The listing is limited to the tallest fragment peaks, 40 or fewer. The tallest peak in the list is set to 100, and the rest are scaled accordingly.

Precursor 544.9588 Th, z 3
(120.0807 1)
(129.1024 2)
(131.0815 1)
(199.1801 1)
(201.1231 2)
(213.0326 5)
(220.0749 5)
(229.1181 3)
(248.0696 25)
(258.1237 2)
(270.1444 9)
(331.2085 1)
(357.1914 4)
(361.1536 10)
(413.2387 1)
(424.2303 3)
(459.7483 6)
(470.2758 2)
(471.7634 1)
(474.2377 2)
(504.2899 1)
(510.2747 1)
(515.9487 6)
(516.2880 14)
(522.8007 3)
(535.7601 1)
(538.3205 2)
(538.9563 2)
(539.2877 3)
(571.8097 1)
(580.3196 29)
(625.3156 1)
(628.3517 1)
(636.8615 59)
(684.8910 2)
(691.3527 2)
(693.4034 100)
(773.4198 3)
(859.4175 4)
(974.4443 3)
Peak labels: a2 = 220.0749, b2 = 248.0696, y3 = 331.2085, b3 = 361.1536, y7++ = 424.2303, y8++ = 459.7483, b8++ = 471.7634, b4 = 474.2377, y13+++ = 515.9487, y9++ = 516.2880, prec-H2O+++ = 538.9563, prec-NH3+++ = 539.2877, y10-NH3++ = 571.8097, y10++ = 580.3196, y11-NH3++ = 628.3517, y11++ = 636.8615, y12-NH3++ = 684.8910, y6 = 691.3527, y12++ = 693.4034, y13++ = 773.4198
Assignment: SC(cam)LLQLARSSWVGR (0.99)
Mods: carbamidomethylation on C2
Elemental formula: C70H117N23O20S
Precursor mass error: -1.2 ppm
Residues the ladder does not order: S9-W11, V12-R14

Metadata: The sample: run type: standard. Fragmentation type: HCD. These are synthetic peptides, not a digest.